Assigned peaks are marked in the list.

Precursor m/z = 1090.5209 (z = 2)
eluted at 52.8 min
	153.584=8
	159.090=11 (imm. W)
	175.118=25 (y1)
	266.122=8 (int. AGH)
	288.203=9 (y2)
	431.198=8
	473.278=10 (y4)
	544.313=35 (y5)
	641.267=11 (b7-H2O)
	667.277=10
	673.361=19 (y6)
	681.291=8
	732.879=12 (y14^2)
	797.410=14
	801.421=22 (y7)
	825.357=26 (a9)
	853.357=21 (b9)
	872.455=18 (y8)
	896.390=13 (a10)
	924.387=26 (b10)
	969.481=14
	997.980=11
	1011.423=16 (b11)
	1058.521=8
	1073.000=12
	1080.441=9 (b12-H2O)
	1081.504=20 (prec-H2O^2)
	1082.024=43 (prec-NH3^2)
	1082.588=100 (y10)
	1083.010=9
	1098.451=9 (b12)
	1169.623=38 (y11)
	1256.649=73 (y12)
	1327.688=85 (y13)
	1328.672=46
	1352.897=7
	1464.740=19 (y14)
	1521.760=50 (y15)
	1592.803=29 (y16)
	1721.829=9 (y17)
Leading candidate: WGGSAEAGHASSPLAQEAGQLR
Confidence: very strong
Modified residues: none; Formula: C92H142N30O32; Monoisotopic mass: 2179.0406 Da; Precursor mass error: -6.1 ppm; Intensity explained: 83%; Protein's organism: Nitrospira moscoviensis; Order not shown by the fragments: W1-A5, P13-L14, G19-Q20

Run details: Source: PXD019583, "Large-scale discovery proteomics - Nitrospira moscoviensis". The biological material was derived from Nitrospira moscoviensis. Experimental condition: run type: fraction series; strain: M-1; genome: NZ_CP011801.1; material: cells; medium: NOB mineral salts medium with nitrite; setting: membrane bioreactor, steady state; extract: soluble protein fraction, high pH reversed-phase fractionated; fraction: high pH fraction 4. The proteins had been digested by trypsin. Instrument of acquisition: Q Exactive.